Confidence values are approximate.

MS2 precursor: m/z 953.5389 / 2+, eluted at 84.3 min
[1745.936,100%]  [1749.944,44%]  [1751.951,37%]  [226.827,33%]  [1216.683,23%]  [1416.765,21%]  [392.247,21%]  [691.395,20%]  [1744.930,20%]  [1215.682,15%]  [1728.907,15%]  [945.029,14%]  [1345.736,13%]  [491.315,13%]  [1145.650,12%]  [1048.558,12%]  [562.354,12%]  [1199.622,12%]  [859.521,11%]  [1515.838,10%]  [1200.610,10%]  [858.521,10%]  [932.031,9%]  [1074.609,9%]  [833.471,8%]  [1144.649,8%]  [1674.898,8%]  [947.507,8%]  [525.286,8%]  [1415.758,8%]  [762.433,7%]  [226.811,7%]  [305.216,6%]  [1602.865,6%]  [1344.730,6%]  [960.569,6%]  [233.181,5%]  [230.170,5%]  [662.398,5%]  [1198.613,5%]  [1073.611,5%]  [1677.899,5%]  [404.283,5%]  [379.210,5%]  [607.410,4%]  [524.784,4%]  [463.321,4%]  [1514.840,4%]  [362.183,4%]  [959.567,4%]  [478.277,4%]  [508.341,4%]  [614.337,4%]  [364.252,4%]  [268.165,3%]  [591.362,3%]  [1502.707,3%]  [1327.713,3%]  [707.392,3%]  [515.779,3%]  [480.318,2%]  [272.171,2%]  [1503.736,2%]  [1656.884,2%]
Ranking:
  (tmtpro)-SVAEAANTPVALVFGR | very high
Chemical formula: C79[13C]7H141N21[15N]2O25 | Bonds covered: 12 of 15
Peak identities:
mz,ion
379.210,y3
478.277,y4
591.362,y5
662.398,y6
858.521,y8
959.567,y9
1073.611,y10
1144.649,y11
1215.682,y12
1344.730,y13
1415.758,y14
1514.840,y15
392.247,b1
491.315,b2
562.354,b3
691.395,b4
762.433,b5
833.471,b6
947.507,b7
1048.558,b8
362.183,y3-NH3
1327.713,y13-NH3
364.252,a1
463.321,a2
945.029,parent-NH3(2+)
268.165,internal PVA
480.318,internal PVALV
305.216,intact tag
859.521,y8 iso1

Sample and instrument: For digestion, trypsin was used. Measurements were performed with Orbitrap Fusion Lumos as the instrument.